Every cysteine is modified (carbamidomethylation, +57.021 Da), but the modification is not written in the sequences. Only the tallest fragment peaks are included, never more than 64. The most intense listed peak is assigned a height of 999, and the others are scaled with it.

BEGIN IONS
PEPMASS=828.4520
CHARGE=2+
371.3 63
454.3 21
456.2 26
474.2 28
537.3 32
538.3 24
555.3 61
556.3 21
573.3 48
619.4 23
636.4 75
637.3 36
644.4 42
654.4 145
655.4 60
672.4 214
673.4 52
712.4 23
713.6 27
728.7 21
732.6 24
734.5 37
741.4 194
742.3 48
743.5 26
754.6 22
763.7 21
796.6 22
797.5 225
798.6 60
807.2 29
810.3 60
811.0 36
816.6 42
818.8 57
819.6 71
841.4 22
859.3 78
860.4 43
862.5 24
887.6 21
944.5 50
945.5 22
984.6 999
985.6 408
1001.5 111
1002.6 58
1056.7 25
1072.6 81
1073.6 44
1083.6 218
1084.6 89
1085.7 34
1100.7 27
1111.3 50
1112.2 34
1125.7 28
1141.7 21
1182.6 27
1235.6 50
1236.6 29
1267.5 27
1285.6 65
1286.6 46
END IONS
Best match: TSLGDVVPGSLVNLER
P(correct): 90%
Also possible: none close
Elemental formula: C71H122N20O25 | Precursor error: +0.3 ppm | Bond coverage: 5 of 15 | Observed mass: 1654.889 Da
Fragment matches:
b5-18 456.2
b5 474.2
b6-18 555.3
b6-18+i 556.3
b6 573.3
a7 644.4
b7-18 654.4
b7-18+i 655.4
b7 672.4
b7+i 673.4
a8 741.4
y8 887.6
y9 984.6
y9+i 985.6
y10 1083.6
y10+i 1084.6
b12 1125.7
y11 1182.6

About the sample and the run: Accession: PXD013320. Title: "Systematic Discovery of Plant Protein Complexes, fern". Species of origin: Ceratopteris richardii. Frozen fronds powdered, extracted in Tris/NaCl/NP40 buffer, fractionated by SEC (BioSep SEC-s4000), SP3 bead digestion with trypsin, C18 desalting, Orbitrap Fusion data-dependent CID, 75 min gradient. Experimental condition: run type: fraction series; material: frond extract; extract: native extract, size exclusion chromatography. Protease used: trypsin. MS used: Orbitrap Fusion. Expect fragment mass errors of up to 0.5 m/z.